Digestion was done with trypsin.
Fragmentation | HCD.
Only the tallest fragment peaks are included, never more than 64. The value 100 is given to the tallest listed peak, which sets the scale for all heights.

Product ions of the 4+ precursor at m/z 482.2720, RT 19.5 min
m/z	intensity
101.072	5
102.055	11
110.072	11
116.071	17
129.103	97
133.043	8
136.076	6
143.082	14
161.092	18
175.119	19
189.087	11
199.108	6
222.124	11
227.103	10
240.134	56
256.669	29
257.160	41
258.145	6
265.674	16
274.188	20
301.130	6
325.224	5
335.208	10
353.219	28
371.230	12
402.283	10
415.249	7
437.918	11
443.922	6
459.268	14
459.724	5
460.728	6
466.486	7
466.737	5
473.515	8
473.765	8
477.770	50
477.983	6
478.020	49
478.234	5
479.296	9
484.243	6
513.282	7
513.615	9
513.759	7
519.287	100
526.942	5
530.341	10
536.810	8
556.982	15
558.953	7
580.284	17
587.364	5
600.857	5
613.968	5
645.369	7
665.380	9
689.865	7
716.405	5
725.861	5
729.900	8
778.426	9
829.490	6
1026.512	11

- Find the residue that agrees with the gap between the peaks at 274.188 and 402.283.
  Gap 128.095: lysine (K), residue mass 128.095.

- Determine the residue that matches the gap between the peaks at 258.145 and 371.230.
  The interval measures 113.085 and matches leucine or isoleucine (L/I), residue mass 113.084.

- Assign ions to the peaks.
  175.119 = y1 +R; 274.188 = y2 +V; 402.283 = y3 +K; 530.341 = y4 +Q; 265.674 = y4++; 645.369 = y5 +D; 829.490 = y7 +AL; 415.249 = y7++; 479.296 = y8++ +K; 536.810 = y9++ +D; 600.857 = y10++ +K; 665.380 = y11++ +E; 443.922 = y11+++; 729.900 = y12++ +E; 778.426 = y13++ +P; 519.287 = y13+++; 556.982 = y14+++ +I; 258.145 = b2 +EK; 371.230 = b3 +I; 257.160 = y2-NH3; 240.134 = b2-H2O; 353.219 = b3-H2O; 689.865 = b12-H2O++; 102.055 = a1; 477.770 = parent-H2O++++; 478.020 = parent-NH3++++; 199.108 = PE-CO internal; 227.103 = PE internal; 484.243 = PEEK internal; 101.072 = imm Q

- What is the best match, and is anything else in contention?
  EKIPEEKDKALDQKVR, 99%

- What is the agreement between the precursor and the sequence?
  theoretical_mz=482.2718; error=+0.4 ppm.